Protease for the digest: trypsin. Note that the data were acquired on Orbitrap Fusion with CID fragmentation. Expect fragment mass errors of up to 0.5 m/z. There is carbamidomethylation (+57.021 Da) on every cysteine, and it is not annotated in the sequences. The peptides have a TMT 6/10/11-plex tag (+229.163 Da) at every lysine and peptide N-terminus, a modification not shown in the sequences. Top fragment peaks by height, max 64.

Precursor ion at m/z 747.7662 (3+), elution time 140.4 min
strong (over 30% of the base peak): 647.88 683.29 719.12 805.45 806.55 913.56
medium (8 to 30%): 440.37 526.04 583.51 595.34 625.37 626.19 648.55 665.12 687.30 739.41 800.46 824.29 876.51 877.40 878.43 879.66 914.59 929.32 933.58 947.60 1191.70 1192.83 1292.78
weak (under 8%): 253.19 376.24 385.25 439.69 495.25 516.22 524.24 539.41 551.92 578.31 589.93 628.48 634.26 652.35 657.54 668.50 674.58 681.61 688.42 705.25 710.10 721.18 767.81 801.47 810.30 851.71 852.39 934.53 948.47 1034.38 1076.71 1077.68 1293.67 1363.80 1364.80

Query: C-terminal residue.
R, arginine.

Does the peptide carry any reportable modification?
No, none.

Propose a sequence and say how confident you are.
1. GSLAELIHDEAAPLPLPLR [0.99]

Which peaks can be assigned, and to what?
- b11(2+), 683.29
- b12(2+), 719.12
- y7, 805.45
- b7, 913.56
- b10(2+), 647.88
- y12(2+), 665.12
- b9(2+), 583.51
- y16(2+), 878.43
- y8, 876.51
- b6, 800.46
- b8(2+), 526.04
- b7 iso1, 914.59
- y5, 595.34
- b5, 687.30
- y9, 947.60
- b14(2+), 824.29
- y11, 1191.70
- y8 iso1, 877.40
- b16(2+), 929.32
- b6 iso1, 801.47
- y10, 1076.71
- y9 iso1, 948.47
- b5 iso1, 688.42
- y10 iso1, 1077.68
- y5-NH3, 578.31
- y3, 385.25

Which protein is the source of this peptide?
Serine/threonine-protein kinase prpf4B (PAPYR_5078, A0ABQ8UIG8), residues 93 to 111.

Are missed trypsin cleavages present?
Missed cleavages: none.